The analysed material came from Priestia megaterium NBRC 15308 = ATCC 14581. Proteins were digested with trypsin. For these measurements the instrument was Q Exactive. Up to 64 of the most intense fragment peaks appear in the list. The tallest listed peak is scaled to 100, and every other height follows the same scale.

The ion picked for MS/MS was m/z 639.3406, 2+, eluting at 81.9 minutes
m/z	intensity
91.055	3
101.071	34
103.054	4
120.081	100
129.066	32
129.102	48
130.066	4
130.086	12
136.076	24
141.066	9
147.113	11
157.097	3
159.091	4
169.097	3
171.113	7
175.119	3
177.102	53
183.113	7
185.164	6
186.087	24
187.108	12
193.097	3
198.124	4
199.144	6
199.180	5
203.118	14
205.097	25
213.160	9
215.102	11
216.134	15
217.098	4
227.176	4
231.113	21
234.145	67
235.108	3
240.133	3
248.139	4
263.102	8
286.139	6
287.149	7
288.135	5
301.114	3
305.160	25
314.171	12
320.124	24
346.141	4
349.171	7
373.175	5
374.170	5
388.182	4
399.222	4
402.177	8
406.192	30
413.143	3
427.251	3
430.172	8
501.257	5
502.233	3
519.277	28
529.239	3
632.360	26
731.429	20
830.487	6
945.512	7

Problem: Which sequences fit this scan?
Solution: GAGFDVVLLGDSK (firm, 99%)

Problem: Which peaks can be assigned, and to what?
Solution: 101.071 is a2 | 120.081 is imm. F | 129.066 is b2 | 129.102 is y1-H2O | 130.086 is y1-NH3 | 147.113 is y1 | 171.113 is int LG | 177.102 is int GF-CO | 185.164 is int VL-CO | 186.087 is b3 | 187.108 is int DV-CO | 199.144 is int VV | 199.180 is int LL-CO | 205.097 is int GF | 213.160 is int VL | 215.102 is int DV | 216.134 is y2-H2O | 227.176 is int LL | 234.145 is y2 | 235.108 is int FD-CO | 263.102 is int FD | 286.139 is int LGD | 314.171 is int DVV | 320.124 is int GFD | 349.171 is y3 | 388.182 is y4-H2O | 399.222 is int LLGD | 406.192 is y4 | 427.251 is int DVVL | 430.172 is b5-H2O | 519.277 is y5 | 529.239 is b6-H2O | 632.360 is y6 | 731.429 is y7

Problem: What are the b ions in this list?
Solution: b2 and b3.

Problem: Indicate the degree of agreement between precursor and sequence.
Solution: The computed m/z is 639.3404; the error is therefore +0.3 ppm.

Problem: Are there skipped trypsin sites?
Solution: The peptide contains none.